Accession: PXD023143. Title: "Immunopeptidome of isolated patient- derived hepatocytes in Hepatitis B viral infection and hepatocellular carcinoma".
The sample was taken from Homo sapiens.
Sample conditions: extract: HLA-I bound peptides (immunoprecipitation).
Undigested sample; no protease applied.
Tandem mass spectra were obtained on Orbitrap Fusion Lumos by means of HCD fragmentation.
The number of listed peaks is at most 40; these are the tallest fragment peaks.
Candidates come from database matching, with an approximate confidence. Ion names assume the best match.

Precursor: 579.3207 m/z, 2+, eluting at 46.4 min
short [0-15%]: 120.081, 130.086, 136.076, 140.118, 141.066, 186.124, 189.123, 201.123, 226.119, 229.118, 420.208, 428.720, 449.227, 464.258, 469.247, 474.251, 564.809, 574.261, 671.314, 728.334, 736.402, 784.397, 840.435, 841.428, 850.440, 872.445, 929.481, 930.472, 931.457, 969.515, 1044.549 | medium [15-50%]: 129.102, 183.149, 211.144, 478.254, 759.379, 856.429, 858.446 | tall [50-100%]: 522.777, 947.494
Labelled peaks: 522.777 y10++ | 947.494 y9 | 183.149 a2 | 211.144 b2 | 474.251 y9++ | 186.124 int GK | 1044.549 y10 | 189.123 y2 | 671.314 int PPNSFQ | 841.428 b8 | 784.397 b7 | 120.081 F immonium | 574.261 int PNSFQ | 930.472 y9-NH3 | 850.440 y8 | 736.402 y7 | 929.481 y9-H2O | 969.515 b9
Interpretation: LPPNSFQGKVA, high, 99%
Error: +2.4 ppm | Intensity explained: 62% | Bonds covered: 7 of 10 | Protein match: 2,4-dienoyl-CoA reductase [(3E)-enoyl-CoA-producing], mitochondrial (DECR1, Q16698) | Measured neutral mass: 1156.627 Da